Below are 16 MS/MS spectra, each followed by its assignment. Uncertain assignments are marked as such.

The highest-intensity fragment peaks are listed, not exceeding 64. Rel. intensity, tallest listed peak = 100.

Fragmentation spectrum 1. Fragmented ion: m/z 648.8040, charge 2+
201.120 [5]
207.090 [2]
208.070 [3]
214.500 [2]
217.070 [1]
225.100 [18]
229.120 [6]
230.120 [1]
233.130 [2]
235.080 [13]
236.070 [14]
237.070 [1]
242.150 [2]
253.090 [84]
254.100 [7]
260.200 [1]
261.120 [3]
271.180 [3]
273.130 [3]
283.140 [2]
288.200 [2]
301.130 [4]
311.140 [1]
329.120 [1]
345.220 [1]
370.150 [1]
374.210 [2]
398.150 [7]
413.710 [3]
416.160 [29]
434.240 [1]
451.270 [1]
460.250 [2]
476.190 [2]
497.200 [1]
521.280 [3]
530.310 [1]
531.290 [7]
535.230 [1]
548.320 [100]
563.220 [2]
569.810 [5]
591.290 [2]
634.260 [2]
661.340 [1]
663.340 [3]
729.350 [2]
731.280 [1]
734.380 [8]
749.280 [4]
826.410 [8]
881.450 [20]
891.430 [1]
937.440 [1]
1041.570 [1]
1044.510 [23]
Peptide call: DHYFADPYLR
How sure: firm
Modified residues: none; Formula: C61H81N15O17; Share of listed intensity explained: 80%
Interpreted peaks: 225.100 a2, 235.080 b2-18, 253.090 b2, 261.120 internal-PY, 271.180 y2-17, 288.200 y2, 301.130 internal-HY, 311.140 internal-YF, 398.150 b3-18, 416.160 b3, 434.240 y3-17, 451.270 y3, 497.200 internal-YFAD, 530.310 y4-18, 531.290 y4-17, 535.230 a4, 548.320 y4, 563.220 b4, 591.290 y9(2+), 634.260 b5, 663.340 y5, 731.280 b6-18, 734.380 y6, 749.280 b6, 881.450 y7, 1044.510 y8

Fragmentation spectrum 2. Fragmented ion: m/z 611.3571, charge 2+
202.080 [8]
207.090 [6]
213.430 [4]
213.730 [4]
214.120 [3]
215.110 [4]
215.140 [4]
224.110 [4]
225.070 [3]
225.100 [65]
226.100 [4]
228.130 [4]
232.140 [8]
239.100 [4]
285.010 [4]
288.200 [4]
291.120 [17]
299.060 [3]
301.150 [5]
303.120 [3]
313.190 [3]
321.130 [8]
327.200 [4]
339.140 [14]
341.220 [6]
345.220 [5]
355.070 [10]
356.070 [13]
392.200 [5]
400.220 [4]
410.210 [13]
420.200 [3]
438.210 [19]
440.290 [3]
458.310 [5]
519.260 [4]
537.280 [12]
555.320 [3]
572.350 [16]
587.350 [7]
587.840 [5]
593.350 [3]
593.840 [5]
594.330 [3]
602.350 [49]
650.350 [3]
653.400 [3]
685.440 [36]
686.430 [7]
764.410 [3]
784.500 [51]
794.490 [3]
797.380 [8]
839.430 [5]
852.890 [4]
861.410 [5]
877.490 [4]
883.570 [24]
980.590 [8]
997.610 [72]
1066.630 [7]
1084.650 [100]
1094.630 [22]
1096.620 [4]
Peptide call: HSNVVINLIGR
How sure: firm
Modified residues: none; Formula: C53H92N18O15; Share of listed intensity explained: 75%
Interpreted peaks: 202.080 internal-SN, 207.090 b2-18, 214.120 internal-NV, 215.110 y2-17, 225.100 b2, 232.140 y2, 301.150 internal-SNV, 321.130 b3-18, 327.200 internal-VIN, 339.140 b3, 341.220 internal-INL, 345.220 y3, 400.220 internal-SNVV, 420.200 b4-18, 438.210 b4, 440.290 internal-VINL, 458.310 y4, 519.260 b5-18, 537.280 b5, 555.320 y5-17, 572.350 y5, 602.350 prec-18(2+), 650.350 b6, 685.440 y6, 764.410 b7, 784.500 y7, 877.490 b8, 883.570 y8, 980.590 y9-17, 997.610 y9, 1066.630 y10-18, 1084.650 y10

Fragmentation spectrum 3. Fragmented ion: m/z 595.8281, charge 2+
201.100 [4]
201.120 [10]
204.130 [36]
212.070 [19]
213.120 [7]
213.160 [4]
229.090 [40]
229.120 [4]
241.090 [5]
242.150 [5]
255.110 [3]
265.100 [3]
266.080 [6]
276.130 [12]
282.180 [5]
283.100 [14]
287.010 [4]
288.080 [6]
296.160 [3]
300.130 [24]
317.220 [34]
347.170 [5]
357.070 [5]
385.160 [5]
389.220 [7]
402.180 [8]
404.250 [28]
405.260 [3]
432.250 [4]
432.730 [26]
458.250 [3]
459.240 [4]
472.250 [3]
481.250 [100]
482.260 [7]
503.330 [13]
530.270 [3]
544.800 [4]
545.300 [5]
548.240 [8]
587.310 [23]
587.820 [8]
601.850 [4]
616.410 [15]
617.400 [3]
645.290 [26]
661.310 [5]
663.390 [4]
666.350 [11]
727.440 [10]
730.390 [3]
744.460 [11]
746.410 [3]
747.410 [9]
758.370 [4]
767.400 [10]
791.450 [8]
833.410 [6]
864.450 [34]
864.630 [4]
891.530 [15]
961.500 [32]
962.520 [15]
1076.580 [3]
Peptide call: NNAFQLVSIGK
How sure: firm
Modified residues: none; Formula: C53H87N15O16; Share of listed intensity explained: 25%
Interpreted peaks: 201.100 a2, 229.090 b2, 283.100 b3-17, 300.130 b3, 317.220 y3, 347.170 internal-AFQ, 389.220 internal-FQL, 404.250 y4, 727.440 y7-17, 744.460 y7, 891.530 y8

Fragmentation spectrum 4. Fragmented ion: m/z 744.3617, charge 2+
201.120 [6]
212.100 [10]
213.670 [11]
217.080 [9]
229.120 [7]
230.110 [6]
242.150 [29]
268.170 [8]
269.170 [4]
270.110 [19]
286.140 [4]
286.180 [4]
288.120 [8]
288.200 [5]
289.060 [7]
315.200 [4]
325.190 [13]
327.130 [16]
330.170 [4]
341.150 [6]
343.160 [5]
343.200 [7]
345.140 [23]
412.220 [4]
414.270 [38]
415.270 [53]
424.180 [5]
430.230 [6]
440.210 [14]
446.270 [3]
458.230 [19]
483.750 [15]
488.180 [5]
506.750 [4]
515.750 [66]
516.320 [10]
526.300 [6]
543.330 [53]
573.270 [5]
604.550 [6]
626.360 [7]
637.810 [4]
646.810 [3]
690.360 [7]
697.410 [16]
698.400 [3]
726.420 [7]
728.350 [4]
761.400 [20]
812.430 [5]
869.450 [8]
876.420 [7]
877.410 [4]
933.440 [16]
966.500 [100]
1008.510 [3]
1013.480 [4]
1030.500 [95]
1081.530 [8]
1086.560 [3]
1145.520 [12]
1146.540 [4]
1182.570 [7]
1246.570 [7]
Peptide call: IGATDPGDAM(+15.99)PGTIR
How sure: firm
Modified residues: oxidation on M10; Formula: C61H102N18O23S; Share of listed intensity explained: 70%
Interpreted peaks: 217.080 internal-TD, 242.150 b3, 270.110 internal-DPG, 288.120 internal-ATD, 288.200 y2, 315.200 a4, 325.190 b4-18, 343.200 b4, 345.140 internal-GATD, 430.230 a5, 440.210 b5-18, 446.270 y4, 458.230 b5, 483.750 y10-64(2+), 488.180 internal-PGDAM(+15.99), 506.750 y10-18(2+), 515.750 y10(2+), 526.300 y5-17, 543.330 y5, 573.270 y11(2+), 626.360 y6-64, 690.360 y6, 761.400 y7, 812.430 y8-64, 869.450 y9-64, 876.420 y8, 933.440 y9, 966.500 y10-64, 1013.480 y10-17, 1030.500 y10, 1081.530 y11-64, 1145.520 y11, 1182.570 y12-64, 1246.570 y12

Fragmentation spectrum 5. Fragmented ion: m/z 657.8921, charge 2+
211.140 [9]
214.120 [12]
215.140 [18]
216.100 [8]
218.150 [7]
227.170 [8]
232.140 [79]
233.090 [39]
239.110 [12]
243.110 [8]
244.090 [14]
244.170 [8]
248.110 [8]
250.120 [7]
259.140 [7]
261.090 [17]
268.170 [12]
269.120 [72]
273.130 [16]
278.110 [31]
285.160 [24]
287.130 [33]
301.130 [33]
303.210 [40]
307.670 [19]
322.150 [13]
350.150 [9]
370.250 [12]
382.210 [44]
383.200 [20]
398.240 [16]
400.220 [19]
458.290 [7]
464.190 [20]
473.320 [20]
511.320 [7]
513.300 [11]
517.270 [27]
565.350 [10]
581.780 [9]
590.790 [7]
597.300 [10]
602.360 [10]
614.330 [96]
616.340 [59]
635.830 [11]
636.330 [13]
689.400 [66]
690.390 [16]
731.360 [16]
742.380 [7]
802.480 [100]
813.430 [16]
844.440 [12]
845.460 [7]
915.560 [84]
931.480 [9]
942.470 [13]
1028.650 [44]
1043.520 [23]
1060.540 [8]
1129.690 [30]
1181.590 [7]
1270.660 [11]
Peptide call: NATLILSEGLKR
How sure: firm
Modified residues: none; Formula: C57H103N17O18; Share of listed intensity explained: 44%
Interpreted peaks: 215.140 internal-TL, 259.140 a3, 269.120 b3-18, 287.130 b3, 303.210 y2, 382.210 b4-18, 383.200 b4-17, 400.220 b4, 458.290 y8(2+), 473.320 y4, 513.300 b5, 565.350 y10(2+), 602.360 y5, 689.400 y6, 802.480 y7, 915.560 y8, 1028.650 y9, 1129.690 y10

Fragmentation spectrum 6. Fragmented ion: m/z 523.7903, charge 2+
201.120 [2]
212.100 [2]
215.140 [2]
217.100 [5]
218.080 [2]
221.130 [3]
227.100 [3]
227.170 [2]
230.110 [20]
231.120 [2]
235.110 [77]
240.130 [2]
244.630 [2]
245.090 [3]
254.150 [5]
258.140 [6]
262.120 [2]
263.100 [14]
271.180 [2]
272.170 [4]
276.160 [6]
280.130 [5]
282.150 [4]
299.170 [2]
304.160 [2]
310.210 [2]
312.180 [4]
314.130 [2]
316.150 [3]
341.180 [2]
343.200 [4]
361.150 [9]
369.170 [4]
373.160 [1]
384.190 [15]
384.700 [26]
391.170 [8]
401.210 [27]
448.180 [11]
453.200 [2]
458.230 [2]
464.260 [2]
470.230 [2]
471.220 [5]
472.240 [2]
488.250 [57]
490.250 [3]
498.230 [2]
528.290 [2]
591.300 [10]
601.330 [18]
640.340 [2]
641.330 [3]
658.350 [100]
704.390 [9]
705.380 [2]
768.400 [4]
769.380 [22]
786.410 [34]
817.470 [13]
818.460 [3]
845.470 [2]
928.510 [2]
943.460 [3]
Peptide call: TQLITVDEK
How sure: fair
Interpreted peaks: 212.100 b2-18, 230.110 b2, 258.140 y2-18, 276.160 y2, 343.200 b3, 464.260 y8-18(2+), 472.240 y4-18, 490.250 y4, 591.300 y5, 704.390 y6, 817.470 y7, 928.510 y8-17

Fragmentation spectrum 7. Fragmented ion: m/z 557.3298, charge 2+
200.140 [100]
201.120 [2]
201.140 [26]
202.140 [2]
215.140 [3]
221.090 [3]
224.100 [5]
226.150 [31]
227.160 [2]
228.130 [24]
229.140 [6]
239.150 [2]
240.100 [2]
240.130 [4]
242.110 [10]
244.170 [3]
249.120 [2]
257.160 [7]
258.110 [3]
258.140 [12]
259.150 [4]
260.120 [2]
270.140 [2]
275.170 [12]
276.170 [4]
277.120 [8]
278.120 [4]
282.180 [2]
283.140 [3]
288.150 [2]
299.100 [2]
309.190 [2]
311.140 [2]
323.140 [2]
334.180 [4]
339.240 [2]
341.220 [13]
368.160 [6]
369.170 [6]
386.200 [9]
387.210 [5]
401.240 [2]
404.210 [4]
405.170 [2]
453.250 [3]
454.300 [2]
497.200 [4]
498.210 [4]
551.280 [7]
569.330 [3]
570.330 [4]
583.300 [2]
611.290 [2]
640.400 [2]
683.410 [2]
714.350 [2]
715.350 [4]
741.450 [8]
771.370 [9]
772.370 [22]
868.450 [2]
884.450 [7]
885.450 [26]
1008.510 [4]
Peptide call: GTTITSVLPKP
How sure: good
Modified residues: none; Formula: C50H88N12O16; Share of listed intensity explained: 8%
Interpreted peaks: 242.110 b3-18, 244.170 y2, 260.120 b3, 341.220 y3, 454.300 y4, 640.400 y6, 741.450 y7

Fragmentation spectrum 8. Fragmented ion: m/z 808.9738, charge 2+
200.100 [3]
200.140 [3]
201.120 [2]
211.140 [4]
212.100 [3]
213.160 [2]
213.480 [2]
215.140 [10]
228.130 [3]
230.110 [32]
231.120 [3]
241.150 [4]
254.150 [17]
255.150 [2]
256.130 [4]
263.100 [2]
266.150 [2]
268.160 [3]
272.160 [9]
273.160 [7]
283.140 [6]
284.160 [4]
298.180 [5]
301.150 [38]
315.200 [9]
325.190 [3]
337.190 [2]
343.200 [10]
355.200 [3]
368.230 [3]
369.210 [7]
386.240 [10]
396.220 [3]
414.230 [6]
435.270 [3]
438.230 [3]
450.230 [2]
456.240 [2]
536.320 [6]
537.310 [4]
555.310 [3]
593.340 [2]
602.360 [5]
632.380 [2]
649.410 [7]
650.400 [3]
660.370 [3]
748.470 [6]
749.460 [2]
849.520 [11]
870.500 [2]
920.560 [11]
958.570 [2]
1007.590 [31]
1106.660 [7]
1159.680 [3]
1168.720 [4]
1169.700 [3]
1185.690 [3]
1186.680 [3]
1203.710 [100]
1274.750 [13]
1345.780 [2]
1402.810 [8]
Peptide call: ITGAAPVSATVLTFLR
How sure: firm
Modified residues: none; Formula: C74H125N19O21; Share of listed intensity explained: 69%
Interpreted peaks: 213.160 internal-VL, 215.140 b2, 254.150 b3-18, 266.150 internal-PVS-18, 272.160 b3, 284.160 internal-PVS, 301.150 internal-TGAA, 325.190 b4-18, 343.200 b4, 355.200 internal-APVS, 386.240 a5, 396.220 b5-18, 414.230 b5, 435.270 y3, 536.320 y4, 602.360 y11(2+), 632.380 y5-17, 649.410 y5, 748.470 y6, 849.520 y7, 920.560 y8, 1007.590 y9, 1106.660 y10, 1185.690 y11-18, 1186.680 y11-17, 1203.710 y11, 1274.750 y12, 1345.780 y13, 1402.810 y14

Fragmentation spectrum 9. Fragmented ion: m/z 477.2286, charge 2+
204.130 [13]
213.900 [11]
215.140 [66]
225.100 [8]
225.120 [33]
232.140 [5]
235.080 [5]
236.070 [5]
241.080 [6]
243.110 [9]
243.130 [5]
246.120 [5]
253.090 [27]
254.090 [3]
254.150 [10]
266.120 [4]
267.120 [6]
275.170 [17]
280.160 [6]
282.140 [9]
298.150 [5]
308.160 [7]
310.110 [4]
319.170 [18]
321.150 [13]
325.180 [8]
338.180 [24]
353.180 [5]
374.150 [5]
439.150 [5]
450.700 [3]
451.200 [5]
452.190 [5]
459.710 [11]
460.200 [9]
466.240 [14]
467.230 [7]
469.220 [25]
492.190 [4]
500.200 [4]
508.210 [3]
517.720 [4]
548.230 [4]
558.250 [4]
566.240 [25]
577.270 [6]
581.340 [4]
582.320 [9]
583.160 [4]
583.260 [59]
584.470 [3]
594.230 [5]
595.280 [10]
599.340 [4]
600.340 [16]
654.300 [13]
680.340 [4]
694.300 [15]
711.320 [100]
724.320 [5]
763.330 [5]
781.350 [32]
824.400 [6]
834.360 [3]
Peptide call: ELGANMYR
How sure: firm
Modified residues: none; Formula: C40H64N12O13S; Share of listed intensity explained: 53%
Interpreted peaks: 215.140 a2, 225.120 b2-18, 243.130 b2, 282.140 b3-18, 321.150 y2-17, 338.180 y2, 353.180 b4-18, 452.190 y3-17, 467.230 b5-18, 469.220 y3, 566.240 y4-17, 583.260 y4, 654.300 y5, 694.300 y6-17, 711.320 y6, 824.400 y7

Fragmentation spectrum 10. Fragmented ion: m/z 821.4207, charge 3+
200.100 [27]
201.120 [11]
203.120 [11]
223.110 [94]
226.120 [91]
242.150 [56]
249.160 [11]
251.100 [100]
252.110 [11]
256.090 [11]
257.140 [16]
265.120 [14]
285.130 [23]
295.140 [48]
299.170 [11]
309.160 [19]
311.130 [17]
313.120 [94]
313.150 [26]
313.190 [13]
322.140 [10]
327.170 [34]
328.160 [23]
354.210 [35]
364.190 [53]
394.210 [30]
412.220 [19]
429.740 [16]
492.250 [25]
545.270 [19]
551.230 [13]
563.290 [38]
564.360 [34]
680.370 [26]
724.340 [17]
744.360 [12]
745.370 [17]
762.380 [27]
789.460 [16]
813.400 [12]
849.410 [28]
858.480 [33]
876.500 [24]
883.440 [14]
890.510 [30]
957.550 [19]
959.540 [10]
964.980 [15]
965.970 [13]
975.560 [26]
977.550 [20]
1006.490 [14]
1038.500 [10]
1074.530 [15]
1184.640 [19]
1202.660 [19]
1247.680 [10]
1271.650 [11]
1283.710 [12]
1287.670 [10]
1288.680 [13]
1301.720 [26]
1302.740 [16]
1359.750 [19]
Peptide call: SYLQAQASPGATPQKPLPQSVMY
How sure: good
Modified residues: none; Formula: C110H172N28O34S; Share of listed intensity explained: 51%
Interpreted peaks: 223.110 a2, 226.120 internal-PGA, 251.100 b2, 295.140 internal-PQS-18, 309.160 internal-TPQ-18, 313.120 y2, 313.150 internal-PQS, 313.190 internal-LQA, 327.170 internal-TPQ, 364.190 b3, 412.220 internal-PQSV, 492.250 b4, 545.270 b5-18, 563.290 b5, 724.340 y6, 744.360 b7-18, 745.370 b7-17, 762.380 b7, 849.410 b8, 1074.530 b11, 1287.670 y11, 1288.680 y11 isotope

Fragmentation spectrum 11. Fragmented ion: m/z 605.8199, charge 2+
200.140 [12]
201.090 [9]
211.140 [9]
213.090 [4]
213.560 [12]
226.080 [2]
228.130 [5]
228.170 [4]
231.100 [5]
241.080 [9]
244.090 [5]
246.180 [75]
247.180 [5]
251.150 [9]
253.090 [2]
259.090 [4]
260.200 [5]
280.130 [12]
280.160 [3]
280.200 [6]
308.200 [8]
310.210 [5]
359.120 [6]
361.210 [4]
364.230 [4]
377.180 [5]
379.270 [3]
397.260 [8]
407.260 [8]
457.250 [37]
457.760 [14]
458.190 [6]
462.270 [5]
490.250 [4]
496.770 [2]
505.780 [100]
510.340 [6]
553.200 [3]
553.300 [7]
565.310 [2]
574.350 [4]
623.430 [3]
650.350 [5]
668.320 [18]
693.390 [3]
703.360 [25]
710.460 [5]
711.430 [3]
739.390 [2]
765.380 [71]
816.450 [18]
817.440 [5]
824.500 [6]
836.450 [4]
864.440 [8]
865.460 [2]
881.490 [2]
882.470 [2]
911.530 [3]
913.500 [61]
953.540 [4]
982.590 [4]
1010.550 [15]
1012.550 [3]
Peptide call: EAPPLVNEDVK
How sure: firm
Modified residues: none; Formula: C53H87N13O19; Share of listed intensity explained: 59%
Interpreted peaks: 201.090 b2, 228.170 y2-18, 246.180 y2, 280.130 b3-18, 310.210 internal-PLV, 359.120 internal-NED, 361.210 y3, 377.180 b4-18, 457.250 y8(2+), 458.190 internal-VNED, 490.250 y4, 496.770 y9-18(2+), 505.780 y9(2+), 553.300 internal-PLVNE, 650.350 internal-PPLVNE, 668.320 internal-PLVNED, 703.360 y6, 816.450 y7, 913.500 y8, 1010.550 y9

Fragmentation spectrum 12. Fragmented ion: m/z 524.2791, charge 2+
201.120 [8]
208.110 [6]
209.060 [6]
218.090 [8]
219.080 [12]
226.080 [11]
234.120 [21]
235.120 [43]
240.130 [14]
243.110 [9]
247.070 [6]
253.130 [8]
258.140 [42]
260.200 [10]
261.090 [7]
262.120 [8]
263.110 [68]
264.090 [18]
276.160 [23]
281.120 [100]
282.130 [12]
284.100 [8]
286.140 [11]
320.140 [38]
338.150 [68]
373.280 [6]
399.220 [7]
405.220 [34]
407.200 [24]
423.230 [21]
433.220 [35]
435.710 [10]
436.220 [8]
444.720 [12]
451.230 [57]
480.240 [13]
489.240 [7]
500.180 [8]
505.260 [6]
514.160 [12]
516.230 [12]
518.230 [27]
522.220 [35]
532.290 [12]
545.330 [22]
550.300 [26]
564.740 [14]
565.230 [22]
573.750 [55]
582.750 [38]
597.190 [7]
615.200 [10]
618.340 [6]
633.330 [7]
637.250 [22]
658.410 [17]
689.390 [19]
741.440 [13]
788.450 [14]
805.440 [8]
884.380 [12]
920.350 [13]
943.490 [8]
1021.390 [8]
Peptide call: NQM(+15.99)LGDLIK
How sure: fair
Interpreted peaks: 226.080 b2-17, 243.110 b2, 260.200 y2, 373.280 y3, 545.330 y5, 658.410 y6, 805.440 y7

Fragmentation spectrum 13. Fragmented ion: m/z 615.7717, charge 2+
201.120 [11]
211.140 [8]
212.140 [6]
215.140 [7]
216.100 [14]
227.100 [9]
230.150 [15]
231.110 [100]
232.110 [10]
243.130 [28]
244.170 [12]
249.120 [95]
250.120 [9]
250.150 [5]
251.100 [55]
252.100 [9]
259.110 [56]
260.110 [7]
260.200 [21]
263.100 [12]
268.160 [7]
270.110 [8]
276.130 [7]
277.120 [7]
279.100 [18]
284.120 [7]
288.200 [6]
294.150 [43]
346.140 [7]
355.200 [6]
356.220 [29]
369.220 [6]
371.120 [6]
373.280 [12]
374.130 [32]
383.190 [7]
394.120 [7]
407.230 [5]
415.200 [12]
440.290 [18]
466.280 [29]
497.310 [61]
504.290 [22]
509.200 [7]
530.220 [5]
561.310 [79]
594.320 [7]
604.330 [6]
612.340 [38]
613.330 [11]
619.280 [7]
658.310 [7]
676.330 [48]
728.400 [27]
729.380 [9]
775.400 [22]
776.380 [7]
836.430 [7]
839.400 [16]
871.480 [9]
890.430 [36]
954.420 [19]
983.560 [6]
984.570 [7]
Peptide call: EFDYDGPLM(+15.99)K
How sure: firm
Modified residues: oxidation on M9; Formula: C55H79N11O19S; Share of listed intensity explained: 52%
Interpreted peaks: 230.150 y2-64, 249.120 a2, 259.110 b2-18, 270.110 internal-DGP, 277.120 b2, 294.150 y2, 374.130 b3-18, 407.230 y3, 415.200 internal-GPLM(+15.99), 440.290 y4-64, 497.310 y5-64, 504.290 y4, 561.310 y5, 612.340 y6-64, 676.330 y6, 775.400 y7-64, 839.400 y7, 890.430 y8-64, 954.420 y8

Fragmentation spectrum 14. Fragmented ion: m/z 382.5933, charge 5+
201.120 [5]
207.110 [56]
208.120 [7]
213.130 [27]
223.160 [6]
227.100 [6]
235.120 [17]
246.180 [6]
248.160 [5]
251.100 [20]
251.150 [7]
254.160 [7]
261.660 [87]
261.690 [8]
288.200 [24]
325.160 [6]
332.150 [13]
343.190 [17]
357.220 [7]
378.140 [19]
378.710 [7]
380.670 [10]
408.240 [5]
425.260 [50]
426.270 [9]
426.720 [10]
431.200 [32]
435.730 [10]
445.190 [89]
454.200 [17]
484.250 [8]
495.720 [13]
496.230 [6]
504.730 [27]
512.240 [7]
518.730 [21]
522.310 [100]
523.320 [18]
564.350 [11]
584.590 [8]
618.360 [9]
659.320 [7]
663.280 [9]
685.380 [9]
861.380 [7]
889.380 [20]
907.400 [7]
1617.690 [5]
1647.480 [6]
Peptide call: EEHERPEFVAYPHLR
How sure: good
Modified residues: none; Formula: C86H125N25O25; Share of listed intensity explained: 61%
Interpreted peaks: 227.100 internal-PE, 235.120 internal-PH, 251.150 internal-HL, 254.160 internal-RP, 261.660 y4(2+), 288.200 y2, 332.150 b5-18(2+), 343.190 y5(2+), 378.140 b3-18, 378.710 y6(2+), 380.670 b6-18(2+), 408.240 y3-17, 425.260 y3, 445.190 b7-18(2+), 454.200 b7(2+), 518.730 b8-18(2+), 522.310 y4, 663.280 b5-18, 685.380 y5, 889.380 b7-18, 907.400 b7

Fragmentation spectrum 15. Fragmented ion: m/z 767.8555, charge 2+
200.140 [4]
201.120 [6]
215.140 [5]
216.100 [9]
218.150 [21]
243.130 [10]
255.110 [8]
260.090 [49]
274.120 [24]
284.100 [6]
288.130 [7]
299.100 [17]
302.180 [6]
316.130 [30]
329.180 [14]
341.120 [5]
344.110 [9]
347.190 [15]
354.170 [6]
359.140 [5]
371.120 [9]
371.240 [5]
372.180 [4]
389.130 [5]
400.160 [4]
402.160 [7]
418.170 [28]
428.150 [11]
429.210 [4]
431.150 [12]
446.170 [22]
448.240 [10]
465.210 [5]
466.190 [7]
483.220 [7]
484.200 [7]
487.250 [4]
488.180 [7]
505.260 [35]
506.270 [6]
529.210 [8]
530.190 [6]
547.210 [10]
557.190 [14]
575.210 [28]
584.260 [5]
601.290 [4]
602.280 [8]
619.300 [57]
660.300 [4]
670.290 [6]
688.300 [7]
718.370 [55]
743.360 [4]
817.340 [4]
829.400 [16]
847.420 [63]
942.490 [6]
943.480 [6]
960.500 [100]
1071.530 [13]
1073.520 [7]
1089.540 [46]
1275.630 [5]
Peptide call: SGDWELEVNGTEAK
How sure: firm
Modified residues: none; Formula: C65H99N17O26; Share of listed intensity explained: 76%
Interpreted peaks: 200.140 y2-18, 201.120 y2-17, 218.150 y2, 260.090 b3, 316.130 internal-WE, 329.180 y3-18, 347.190 y3, 402.160 internal-NGTE, 418.170 a4, 428.150 b4-18, 429.210 internal-WEL, 446.170 b4, 448.240 y4, 487.250 y5-18, 488.180 internal-GDWE, 505.260 y5, 557.190 b5-18, 575.210 b5, 601.290 y6-18, 602.280 y6-17, 619.300 y6, 660.300 a6, 670.290 b6-18, 688.300 b6, 718.370 y7, 817.340 b7, 829.400 y8-18, 847.420 y8, 942.490 y9-18, 943.480 y9-17, 960.500 y9, 1071.530 y10-18, 1089.540 y10, 1275.630 y11

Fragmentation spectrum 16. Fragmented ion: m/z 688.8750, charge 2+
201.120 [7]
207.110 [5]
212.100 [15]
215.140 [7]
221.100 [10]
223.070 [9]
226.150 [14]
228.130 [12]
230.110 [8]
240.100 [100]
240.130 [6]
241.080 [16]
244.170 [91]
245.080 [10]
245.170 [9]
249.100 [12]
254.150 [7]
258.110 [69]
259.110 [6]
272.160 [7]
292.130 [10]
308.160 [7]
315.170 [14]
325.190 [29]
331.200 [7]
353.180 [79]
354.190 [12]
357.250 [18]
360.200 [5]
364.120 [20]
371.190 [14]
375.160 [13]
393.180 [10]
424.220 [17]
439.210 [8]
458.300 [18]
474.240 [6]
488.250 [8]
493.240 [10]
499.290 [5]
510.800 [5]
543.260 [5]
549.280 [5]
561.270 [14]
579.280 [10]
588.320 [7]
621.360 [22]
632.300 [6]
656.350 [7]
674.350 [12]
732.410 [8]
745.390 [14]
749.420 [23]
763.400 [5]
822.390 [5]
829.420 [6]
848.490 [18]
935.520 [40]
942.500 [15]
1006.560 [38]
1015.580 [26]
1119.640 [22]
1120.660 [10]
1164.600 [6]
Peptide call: EQLASVQYTLPK
How sure: firm
Modified residues: none; Formula: C62H101N15O20; Share of listed intensity explained: 60%
Interpreted peaks: 215.140 internal-TL, 230.110 a2, 240.100 b2-18, 241.080 b2-17, 244.170 y2, 254.150 internal-LAS-18, 258.110 b2, 272.160 internal-LAS, 292.130 internal-QY, 353.180 b3-18, 357.250 y3, 371.190 b3, 393.180 internal-QYT, 424.220 b4-18, 458.300 y4, 621.360 y5, 749.420 y6, 848.490 y7, 935.520 y8, 1006.560 y9, 1119.640 y10

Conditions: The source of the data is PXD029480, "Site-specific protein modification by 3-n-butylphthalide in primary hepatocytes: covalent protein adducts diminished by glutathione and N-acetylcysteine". The origin of the sample is Rattus norvegicus. Primary rat hepatocyte proteins digested and analysed by LC-MS/MS on a Q Exactive HF-X to identify 3-OH-NBP-modified Cys, Lys and Ser sites. Protease: trypsin. Which instrument? Q Exactive HF-X.